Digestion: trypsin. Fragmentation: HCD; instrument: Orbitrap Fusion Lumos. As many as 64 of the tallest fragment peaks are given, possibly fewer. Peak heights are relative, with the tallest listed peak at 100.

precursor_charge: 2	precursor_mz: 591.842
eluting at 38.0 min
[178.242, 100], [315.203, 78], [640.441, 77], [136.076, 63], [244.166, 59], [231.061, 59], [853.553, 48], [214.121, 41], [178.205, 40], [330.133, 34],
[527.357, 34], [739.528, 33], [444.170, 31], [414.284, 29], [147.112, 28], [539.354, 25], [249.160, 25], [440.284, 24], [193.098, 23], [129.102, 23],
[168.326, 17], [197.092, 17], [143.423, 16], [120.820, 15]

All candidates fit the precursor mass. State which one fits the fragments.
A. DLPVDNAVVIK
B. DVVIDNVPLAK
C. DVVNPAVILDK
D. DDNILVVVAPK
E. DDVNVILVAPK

Option E: DDVNVILVAPK. For the b and y ions, the match counts are 1 for A, 2 for B, 1 for C, 4 for D and 9 for E.

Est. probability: 0.99
Marked peaks: 315.203: y3; 640.441: y6; 244.166: y2; 231.061: b2; 853.553: y8; 214.121: internal VN; 330.133: b3; 527.357: y5; 444.170: b4; 147.112: y1; 440.284: internal NVIL; 129.102: y1-H2O